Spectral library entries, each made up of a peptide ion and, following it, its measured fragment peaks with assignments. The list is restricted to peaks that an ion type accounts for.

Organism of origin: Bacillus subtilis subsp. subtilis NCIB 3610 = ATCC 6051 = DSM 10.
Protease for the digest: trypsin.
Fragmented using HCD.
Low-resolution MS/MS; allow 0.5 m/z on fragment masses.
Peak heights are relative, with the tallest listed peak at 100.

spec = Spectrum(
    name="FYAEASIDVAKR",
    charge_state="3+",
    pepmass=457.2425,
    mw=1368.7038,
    mz=[283.1, 303.2, 311.1, 351.5, 374.2, 395.0, 430.4, 473.2, 494.9, 530.4, 588.3, 589.3, 611.9, 701.3, 788.3, 789.3, 859.4, 860.4],
    intensity=[100, 8, 26, 11, 17, 20, 23, 23, 12, 31, 38, 10, 10, 15, 27, 10, 30, 12],
    assignment=["a2", "y2", "b2", "y6^2", "y3", "y7^2", "y8^2", "y4", "y9^2", "y10^2", "y5", "y5 iso1", "y11^2", "y6", "y7", "y7 iso1", "y8", "y8 iso1"]
)
P(correct): 99%